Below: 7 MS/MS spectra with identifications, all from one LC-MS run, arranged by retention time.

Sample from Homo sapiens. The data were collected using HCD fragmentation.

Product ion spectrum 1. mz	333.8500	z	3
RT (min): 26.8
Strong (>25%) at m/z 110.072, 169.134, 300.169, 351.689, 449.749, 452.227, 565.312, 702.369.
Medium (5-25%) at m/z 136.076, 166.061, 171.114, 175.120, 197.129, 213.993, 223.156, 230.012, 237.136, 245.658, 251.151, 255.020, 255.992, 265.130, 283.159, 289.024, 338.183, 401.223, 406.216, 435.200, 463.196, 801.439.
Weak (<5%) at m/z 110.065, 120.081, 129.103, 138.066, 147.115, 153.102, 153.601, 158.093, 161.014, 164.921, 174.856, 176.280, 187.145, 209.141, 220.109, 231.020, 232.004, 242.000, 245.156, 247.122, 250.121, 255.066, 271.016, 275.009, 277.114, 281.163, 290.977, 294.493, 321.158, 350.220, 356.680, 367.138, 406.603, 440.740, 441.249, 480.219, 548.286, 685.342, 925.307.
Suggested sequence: TPVHLNYR
Certainty: 90%
Modified residues: none | Bonds covered: 7 of 7 | Protein match: Endoplasmic reticulum mannosyl-oligosaccharide 1,2-alpha-mannosidase (MAN1B1, Q9UKM7) | Protein's organism: Homo sapiens | Neutral mass: 998.528 Da | Order taken from the database: none
Labelled peaks:
351.689  y5++
565.312  y4
702.369  y5
300.169  y7+++
452.227  y3
110.072  imm(H)
449.749  y7++
169.134  internal PV-CO
401.223  y6++
338.183  y2
237.136  internal VH
175.120  y1
251.151  internal HL
197.129  internal PV
283.159  y4++
223.156  internal HL-CO
435.200  y3-NH3
801.439  y6
171.114  a2
136.076  imm(Y)
685.342  y5-NH3
548.286  y4-NH3
158.093  y1-NH3
321.158  y2-NH3
209.141  internal VH-CO
350.220  internal VHL

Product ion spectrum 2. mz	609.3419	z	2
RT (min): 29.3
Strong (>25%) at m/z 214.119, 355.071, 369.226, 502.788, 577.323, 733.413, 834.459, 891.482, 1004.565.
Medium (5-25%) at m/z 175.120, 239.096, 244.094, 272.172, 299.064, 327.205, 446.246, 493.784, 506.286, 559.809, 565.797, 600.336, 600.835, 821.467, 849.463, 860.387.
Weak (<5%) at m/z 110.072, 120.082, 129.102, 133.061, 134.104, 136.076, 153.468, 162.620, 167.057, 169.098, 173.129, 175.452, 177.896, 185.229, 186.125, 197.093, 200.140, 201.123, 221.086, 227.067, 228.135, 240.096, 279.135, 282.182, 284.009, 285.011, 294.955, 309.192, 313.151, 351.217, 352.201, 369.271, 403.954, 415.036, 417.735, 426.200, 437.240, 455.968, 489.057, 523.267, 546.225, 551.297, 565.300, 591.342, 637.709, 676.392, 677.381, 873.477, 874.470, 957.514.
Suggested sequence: VNIGTGVAHPPR
Certainty: 99%
Modified residues: none | Bonds covered: 11 of 11 | Protein match: Endoplasmic reticulum mannosyl-oligosaccharide 1,2-alpha-mannosidase (MAN1B1, Q9UKM7) | Protein's organism: Homo sapiens | Neutral mass: 1216.669 Da | Order taken from the database: none
Labelled peaks:
369.226  y3
214.119  b2
891.482  y9
733.413  y7
1004.565  y10
577.323  y5
834.459  y8
502.788  y10++
849.463  b9
506.286  y4
446.246  y9++
559.809  y11++
600.835  parent-NH3++
175.120  y1
600.336  parent-H2O++
493.784  y10-H2O++
327.205  b3
821.467  a9
272.172  y2
197.093  b2-NH3
873.477  y9-H2O
676.392  y6
200.140  internal NI-CO
352.201  y3-NH3
228.135  internal NI
437.240  y9-H2O++
417.735  y8++
551.297  y11-NH3++
351.217  y3-H2O
186.125  a2
309.192  b3-H2O
110.072  imm(H)

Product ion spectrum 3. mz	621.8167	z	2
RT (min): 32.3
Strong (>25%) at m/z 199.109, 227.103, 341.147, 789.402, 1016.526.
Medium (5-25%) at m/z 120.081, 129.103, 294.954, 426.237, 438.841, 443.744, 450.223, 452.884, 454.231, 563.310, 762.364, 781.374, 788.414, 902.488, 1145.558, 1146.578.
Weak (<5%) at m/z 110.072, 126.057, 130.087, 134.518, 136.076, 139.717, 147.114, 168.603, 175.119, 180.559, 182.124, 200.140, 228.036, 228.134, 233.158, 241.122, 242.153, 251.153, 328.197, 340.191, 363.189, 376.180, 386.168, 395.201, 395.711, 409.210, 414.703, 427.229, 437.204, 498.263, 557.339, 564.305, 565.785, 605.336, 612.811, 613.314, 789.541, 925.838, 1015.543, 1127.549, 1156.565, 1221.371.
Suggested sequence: PENLPEISSQ(deam)K
Certainty: 99%
Modified residues: deamidation on Q10 | Bonds covered: 8 of 10 | Protein match: Endoplasmic reticulum mannosyl-oligosaccharide 1,2-alpha-mannosidase (MAN1B1, Q9UKM7) | Protein's organism: Homo sapiens | Neutral mass: 1241.619 Da | Order taken from the database: P5-E6, S9-Q10
Labelled peaks:
789.402  y7
341.147  b3
227.103  b2
1016.526  y9
199.109  a2
426.237  a4
454.231  b4
1145.558  y10
902.488  y8
450.223  y4
129.103  y1-H2O
563.310  y5
340.191  internal LPE
1127.549  y10-H2O
395.201  y7++
363.189  y3
613.314  parent-H2O++ 13C
612.811  parent-H2O++
437.204  b4-NH3
130.087  y1-NH3
200.140  internal NL-CO
147.114  y1
228.134  internal NL

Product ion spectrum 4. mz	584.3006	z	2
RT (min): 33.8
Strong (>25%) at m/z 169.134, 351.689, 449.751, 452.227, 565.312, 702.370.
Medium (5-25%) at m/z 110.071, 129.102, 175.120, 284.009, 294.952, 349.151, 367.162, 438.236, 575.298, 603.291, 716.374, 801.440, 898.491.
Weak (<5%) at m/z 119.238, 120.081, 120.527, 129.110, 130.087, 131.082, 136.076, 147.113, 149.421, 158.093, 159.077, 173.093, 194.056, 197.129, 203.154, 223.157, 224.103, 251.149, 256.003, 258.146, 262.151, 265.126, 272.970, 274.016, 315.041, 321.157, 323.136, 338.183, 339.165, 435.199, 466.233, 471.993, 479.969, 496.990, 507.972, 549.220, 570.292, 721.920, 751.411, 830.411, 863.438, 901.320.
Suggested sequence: (pyro)-QGTPVHLNYR
Certainty: 99%
Modified residues: cyclisation to pyroglutamate on the N-terminus | Bonds covered: 7 of 9 | Protein match: Endoplasmic reticulum mannosyl-oligosaccharide 1,2-alpha-mannosidase (MAN1B1, Q9UKM7) | Protein's organism: Homo sapiens | Neutral mass: 1166.587 Da | Order taken from the database: Q1-T3
Labelled peaks:
702.370  y5
565.312  y4
351.689  y5++
449.751  y7++
452.227  y3
169.134  internal PV-CO
575.298  parent-H2O++
603.291  b6
438.236  a5
801.440  y6
110.071  imm(H)
175.120  y1
898.491  y7
367.162  b4
716.374  b7
349.151  b4-H2O
339.165  a4
338.183  y2
136.076  imm(Y)
251.149  internal HL
321.157  y2-NH3
830.411  b8
158.093  y1-NH3
466.233  b5
435.199  y3-NH3
223.157  internal HL-CO
197.129  internal PV
131.082  internal GT-CO
159.077  internal GT

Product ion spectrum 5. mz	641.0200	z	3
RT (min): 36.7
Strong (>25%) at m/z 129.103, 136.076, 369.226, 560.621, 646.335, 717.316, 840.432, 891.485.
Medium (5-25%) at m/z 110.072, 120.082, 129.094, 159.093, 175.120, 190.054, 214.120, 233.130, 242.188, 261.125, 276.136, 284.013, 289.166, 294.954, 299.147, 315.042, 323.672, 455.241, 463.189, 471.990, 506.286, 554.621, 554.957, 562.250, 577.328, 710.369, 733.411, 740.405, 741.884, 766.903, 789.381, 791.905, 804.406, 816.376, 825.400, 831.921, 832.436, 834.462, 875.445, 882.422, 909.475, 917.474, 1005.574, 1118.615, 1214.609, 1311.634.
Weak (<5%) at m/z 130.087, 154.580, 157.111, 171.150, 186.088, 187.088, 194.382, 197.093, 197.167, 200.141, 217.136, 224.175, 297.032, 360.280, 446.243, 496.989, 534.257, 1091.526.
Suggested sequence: KIPYSDVNIGTGVAHPPR
Certainty: 99%
Modified residues: none | Bonds covered: 12 of 17 | Protein match: Endoplasmic reticulum mannosyl-oligosaccharide 1,2-alpha-mannosidase (MAN1B1, Q9UKM7) | Protein's organism: Homo sapiens | Neutral mass: 1920.038 Da | Order taken from the database: K1-I2, S5-V7, G12-V13
Labelled peaks:
840.432  y16++
369.226  y3
891.485  y9
560.621  y16+++
136.076  imm(Y)
577.328  y5
834.462  y8
242.188  b2
710.369  y14++
733.411  y7
917.474  b8
831.921  y16-NH3++
791.905  y15++
506.286  y4
1118.615  y11
110.072  imm(H)
175.120  y1
289.166  y5++
562.250  internal PYSDV
446.243  y9++
224.175  b2-H2O
157.111  y1-H2O

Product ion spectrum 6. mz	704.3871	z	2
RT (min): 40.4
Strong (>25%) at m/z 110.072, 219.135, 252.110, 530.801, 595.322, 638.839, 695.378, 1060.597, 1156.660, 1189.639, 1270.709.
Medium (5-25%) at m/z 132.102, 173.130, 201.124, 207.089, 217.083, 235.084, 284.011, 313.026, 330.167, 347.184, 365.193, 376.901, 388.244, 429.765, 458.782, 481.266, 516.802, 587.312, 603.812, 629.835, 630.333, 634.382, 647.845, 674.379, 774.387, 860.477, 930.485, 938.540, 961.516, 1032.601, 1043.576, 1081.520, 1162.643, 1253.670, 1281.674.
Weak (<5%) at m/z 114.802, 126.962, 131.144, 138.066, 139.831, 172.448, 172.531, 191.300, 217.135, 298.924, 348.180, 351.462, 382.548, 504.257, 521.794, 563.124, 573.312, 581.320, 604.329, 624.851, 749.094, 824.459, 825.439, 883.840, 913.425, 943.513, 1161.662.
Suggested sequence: HNLLRPETVESL
Certainty: 99%
Modified residues: none | Bonds covered: 10 of 11 | Protein match: Endoplasmic reticulum mannosyl-oligosaccharide 1,2-alpha-mannosidase (MAN1B1, Q9UKM7) | Protein's organism: Homo sapiens | Neutral mass: 1406.760 Da | Order taken from the database: P6-E7
Labelled peaks:
110.072  imm(H)
595.322  b10++
1270.709  y11
252.110  b2
638.839  b11++
1156.660  y10
530.801  b9++
1189.639  b10
219.135  y2
1060.597  b9
695.378  parent-H2O++
1043.576  y9
634.382  b5
481.266  b8++
347.184  b3-H2O
132.102  y1
201.124  y2-H2O
930.485  y8
365.193  b3
235.084  b2-NH3
629.835  b11-H2O++
774.387  y7
1032.601  a9
860.477  b7
217.083  internal ES
1253.670  y11-NH3
330.167  y3-H2O
521.794  b9-H2O++
943.513  b8-H2O
348.180  y3

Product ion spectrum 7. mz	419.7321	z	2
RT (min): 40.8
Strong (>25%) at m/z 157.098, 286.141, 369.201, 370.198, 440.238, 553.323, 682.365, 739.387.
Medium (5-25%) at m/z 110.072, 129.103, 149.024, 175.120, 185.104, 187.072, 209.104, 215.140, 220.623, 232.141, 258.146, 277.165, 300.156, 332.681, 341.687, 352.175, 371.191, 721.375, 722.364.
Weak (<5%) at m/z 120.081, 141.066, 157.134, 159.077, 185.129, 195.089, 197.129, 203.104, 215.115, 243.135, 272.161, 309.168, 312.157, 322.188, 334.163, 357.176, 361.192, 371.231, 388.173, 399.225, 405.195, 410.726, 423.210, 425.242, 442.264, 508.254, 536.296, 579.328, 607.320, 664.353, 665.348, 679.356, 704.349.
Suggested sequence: VGELAHGR
Certainty: 99%
Modified residues: none | Bonds covered: 7 of 7 | Protein match: Endoplasmic reticulum mannosyl-oligosaccharide 1,2-alpha-mannosidase (MAN1B1, Q9UKM7) | Protein's organism: Homo sapiens | Neutral mass: 837.450 Da | Order taken from the database: none
Labelled peaks:
739.387  y7
440.238  y4
553.323  y5
370.198  y7++
369.201  y3
286.141  b3
157.098  b2
682.365  y6
332.681  y6-H2O++
232.141  y2
277.165  y5++
187.072  internal GE
300.156  internal GEL
341.687  y6++
175.120  y1
129.103  a2
220.623  y4++
721.375  y7-H2O
722.364  y7-NH3
371.191  internal GELA
258.146  a3
352.175  y3-NH3
110.072  imm(H)
215.140  internal EL-CO
209.104  internal AH
410.726  parent-H2O++
399.225  b4
243.135  internal EL
159.077  internal GE-CO
607.320  b6
423.210  y4-NH3
371.231  a4
361.192  y7-H2O++
536.296  y5-NH3
322.188  internal LAH
185.129  internal LA
195.089  internal HG
157.134  internal LA-CO
579.328  a6
215.115  y2-NH3